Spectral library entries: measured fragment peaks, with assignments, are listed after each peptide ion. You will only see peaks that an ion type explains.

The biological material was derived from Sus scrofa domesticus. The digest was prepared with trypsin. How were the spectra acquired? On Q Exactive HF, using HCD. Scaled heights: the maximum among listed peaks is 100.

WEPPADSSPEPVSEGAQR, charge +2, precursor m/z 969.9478
159.092 1 Imm-W
175.119 2 y1
195.113 1 PP internal
266.150 3 PPA internal
284.123 3 PAD internal
288.134 2 a2
316.129 4 b2
381.177 9 PPAD internal
431.237 6 y4
458.188 1 PADSS internal
468.210 2 PPADS internal
555.241 4 PPADSS internal
560.278 1 y5
647.311 3 y6
763.858 7 y15 2+
803.379 5 y16-H2O 2+
812.384 100 y16 2+
843.432 11 y8
1069.527 19 y10
1156.559 5 y11
1243.591 9 y12
1358.618 4 y13
1429.656 3 y14
1526.707 6 y15
1623.762 4 y16
How sure: 99%

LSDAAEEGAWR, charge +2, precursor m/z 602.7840
86.097 100 Imm-L/I
159.077 5 DA-CO internal
159.092 5 Imm-W
173.093 3 AE-CO internal
173.129 29 a2
175.119 16 y1
183.113 6 b2-H2O
187.071 8 DA internal
201.088 5 AE internal
201.124 20 b2
203.066 6 SD internal
274.103 16 SDA internal
298.140 15 b3-H2O
316.150 23 b3
344.172 6 y2-NH3
345.140 7 SDAA internal
359.193 3 a4
361.199 6 y2
387.191 4 b4
432.236 4 y3
489.257 28 y4
600.292 3 y5-H2O
618.300 29 y5
729.330 3 y6-H2O
747.342 33 y6
818.379 38 y7
889.417 24 y8
1004.445 31 y9
1073.464 3 y10-H2O
1091.476 22 y10
How sure: 99%

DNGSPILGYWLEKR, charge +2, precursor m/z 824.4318
136.076 17 Imm-Y
159.092 15 Imm-W
175.119 29 y1
183.150 39 PI-CO internal
211.144 36 PI internal
230.077 35 b2
269.089 11 b3-H2O
287.099 42 b3
303.214 32 y2
324.230 10 PIL internal
356.121 17 b4-H2O
374.130 18 b4
432.258 10 y3
532.802 10 y8 2+
533.302 11 y8 2+ M+1
545.342 11 y4
637.867 42 y10 2+
731.420 21 y5
894.483 22 y6
951.505 100 y7
1064.590 71 y8
1274.725 95 y10
1418.778 10 y12
How sure: 99%

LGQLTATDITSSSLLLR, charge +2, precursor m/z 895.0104
171.113 13 b2
175.119 25 y1
186.087 15 GQ internal
197.128 9 LT-H2O internal
215.139 9 LT internal
242.150 8 QL internal
271.176 10 a3
299.172 83 b3
384.260 11 y3-NH3
412.256 12 b4
566.335 10 b6-H2O
688.432 9 y6
775.467 21 y7
876.516 59 y8
989.600 44 y9
1104.627 49 y10
1205.668 100 y11
1258.705 10 y12-H2O
1276.713 66 y12
1359.756 12 y13-H2O
1377.759 87 y13
1490.850 24 y14
How sure: 99%

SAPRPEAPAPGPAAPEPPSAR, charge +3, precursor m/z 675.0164
141.102 5 AP-CO internal
155.082 9 PG internal
169.097 11 AP internal
175.119 4 y1
199.107 6 PE-CO internal
227.102 8 PE internal
240.134 9 APA internal
252.134 7 PGP internal
264.150 11 y5 2+
323.171 19 PAPG internal
377.197 8 y7 2+
394.209 17 PGPAA internal
412.230 5 b4
430.240 5 y4
496.763 7 y10 2+
507.261 5 b11-H2O 2+
510.267 8 y5-NH3
516.266 7 b11 2+
527.294 75 y5
564.797 4 b12 2+
573.798 7 y12 2+
638.326 8 b6
656.332 4 y6
709.362 11 b7
753.389 100 y7
824.425 18 y8
849.457 37 a9
877.452 77 b9
895.462 9 y9
992.515 11 y10
1003.531 6 a11
1031.527 31 b11
1049.539 10 y11
1146.590 5 y12
1242.661 7 a14
1270.650 7 b14
How sure: 99%